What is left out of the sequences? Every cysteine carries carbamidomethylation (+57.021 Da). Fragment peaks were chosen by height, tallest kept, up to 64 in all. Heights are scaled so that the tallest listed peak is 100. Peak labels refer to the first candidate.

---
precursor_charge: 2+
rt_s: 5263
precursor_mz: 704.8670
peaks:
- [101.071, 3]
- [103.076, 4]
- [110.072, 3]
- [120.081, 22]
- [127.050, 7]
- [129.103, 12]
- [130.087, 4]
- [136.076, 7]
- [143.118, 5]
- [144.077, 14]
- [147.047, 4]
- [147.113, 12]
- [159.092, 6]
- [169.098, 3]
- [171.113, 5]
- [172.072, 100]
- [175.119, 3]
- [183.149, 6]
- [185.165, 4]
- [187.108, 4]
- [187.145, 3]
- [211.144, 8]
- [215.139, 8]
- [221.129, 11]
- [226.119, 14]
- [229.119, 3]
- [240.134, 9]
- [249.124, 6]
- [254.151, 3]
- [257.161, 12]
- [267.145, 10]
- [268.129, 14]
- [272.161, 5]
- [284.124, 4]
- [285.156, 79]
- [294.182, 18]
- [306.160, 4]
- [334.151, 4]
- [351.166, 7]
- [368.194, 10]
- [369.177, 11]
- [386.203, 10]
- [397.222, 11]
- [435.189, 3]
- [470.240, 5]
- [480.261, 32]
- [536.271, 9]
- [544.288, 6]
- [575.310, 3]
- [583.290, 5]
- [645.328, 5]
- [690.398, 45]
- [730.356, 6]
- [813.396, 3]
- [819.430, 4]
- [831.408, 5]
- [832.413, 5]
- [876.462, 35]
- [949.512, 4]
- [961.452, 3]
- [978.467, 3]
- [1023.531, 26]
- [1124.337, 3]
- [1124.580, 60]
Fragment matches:
- y1, 147.113
- y2, 294.182
- y3, 480.261
- y5, 690.398
- y7, 876.462
- y8, 1023.531
- y9, 1124.580
- b2, 172.072
- b3, 285.156
- b4, 386.203
- y1-H2O, 129.103
- y1-NH3, 130.087
- b3-H2O, 267.145
- b3-NH3, 268.129
- b4-H2O, 368.194
- b4-NH3, 369.177
- a2, 144.077
- a3, 257.161
- internal GI-CO, 143.118
- internal GI, 171.113
- internal PI-CO, 183.149
- internal IT-CO, 187.145
- internal PI, 211.144
- internal IT, 215.139
- internal TF-CO, 221.129
- internal TF, 249.124
- internal GIT-H2O, 254.151
- internal GIT, 272.161
- internal GEP, 284.124
- internal PIW, 397.222
- internal TFGE, 435.189
- internal PIWF, 544.288
- Imm-F, 120.081
- Imm-W, 159.092
Sequence: NGITFGEPIWFK, probability 99%
Formula: C69H97N15O17
Precursor error: +0.5 ppm
Explained intensity: 81%
Bond coverage: 8 of 11
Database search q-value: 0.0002
Protein: Chlorophyll a-b binding protein, chloroplastic (AXG93_2886s1110, A0A176WMR9)
Protein's organism: Marchantia polymorpha
Order taken from the database: N1-G2, G6-E7, P8-I9

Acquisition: Sample: Marchantia polymorpha. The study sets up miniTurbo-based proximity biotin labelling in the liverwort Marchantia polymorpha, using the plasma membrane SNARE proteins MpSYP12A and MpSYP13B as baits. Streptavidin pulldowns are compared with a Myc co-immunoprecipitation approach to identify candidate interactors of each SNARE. The protease used was trypsin. Instrument: Q Exactive, HCD.